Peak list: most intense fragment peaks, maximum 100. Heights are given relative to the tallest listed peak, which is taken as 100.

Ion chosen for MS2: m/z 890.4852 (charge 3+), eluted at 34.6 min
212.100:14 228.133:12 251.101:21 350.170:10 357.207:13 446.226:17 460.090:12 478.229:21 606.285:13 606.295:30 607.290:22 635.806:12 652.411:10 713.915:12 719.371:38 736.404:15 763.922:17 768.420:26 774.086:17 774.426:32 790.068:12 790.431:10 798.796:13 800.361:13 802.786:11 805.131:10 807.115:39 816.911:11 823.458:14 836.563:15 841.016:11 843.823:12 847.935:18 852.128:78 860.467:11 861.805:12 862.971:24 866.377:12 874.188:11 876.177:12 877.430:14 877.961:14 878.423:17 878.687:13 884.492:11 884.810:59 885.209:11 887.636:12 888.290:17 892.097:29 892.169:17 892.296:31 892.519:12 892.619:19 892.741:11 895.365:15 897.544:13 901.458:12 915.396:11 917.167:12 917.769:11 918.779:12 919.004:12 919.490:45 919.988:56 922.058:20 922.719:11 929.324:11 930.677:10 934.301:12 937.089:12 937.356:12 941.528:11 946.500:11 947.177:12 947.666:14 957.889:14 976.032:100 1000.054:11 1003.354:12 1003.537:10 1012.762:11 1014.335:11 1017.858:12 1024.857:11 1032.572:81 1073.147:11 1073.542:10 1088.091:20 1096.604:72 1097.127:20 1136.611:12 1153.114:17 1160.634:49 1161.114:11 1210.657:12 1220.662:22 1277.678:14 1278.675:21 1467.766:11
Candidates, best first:
1. SYVQQLLNTVNKQRGFRAPAPANP | very likely, 90%
Modified residues: none
Chemical formula: C118H189N37O34
Cleavages seen: 10 of 23
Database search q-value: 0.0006
Source protein: Unconventional myosin-VIIb (Myo7b, Q99MZ6)
Taxon: Mus musculus
Observed mass: 2668.434 Da
Order not fixed by the main ion series: S1-Y2, T9-A20, P21-A22
Identified fragments: [(976.03, "y18 2+"), (1032.57, "y19 2+"), (1096.60, "y20 2+"), (884.81, "parent-NH3 3+"), (919.99, "y17 2+ isotope"), (1160.63, "y21 2+"), (919.49, "y17 2+"), (807.12, "y22 3+"), (719.37, "b6"), (774.43, "y21 3+ isotope"), (1220.66, "b22 2+"), (478.23, "b4"), (251.10, "b2"), (1088.09, "y20-NH3 2+"), (774.09, "y21 3+"), (1277.68, "b23 2+"), (212.10, "y2-H2O"), (606.29, "b5"), (1136.61, "b20 2+"), (946.50, "b8"), (350.17, "b3")]

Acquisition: The biological material was derived from Mus musculus. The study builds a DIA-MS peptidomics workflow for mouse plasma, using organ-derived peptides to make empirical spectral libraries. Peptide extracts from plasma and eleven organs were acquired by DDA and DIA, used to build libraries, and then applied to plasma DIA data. Sample details: material: kidney; extract: endogenous peptide extract. Prep note: protease digestion skipped. Instrument | timsTOF HT.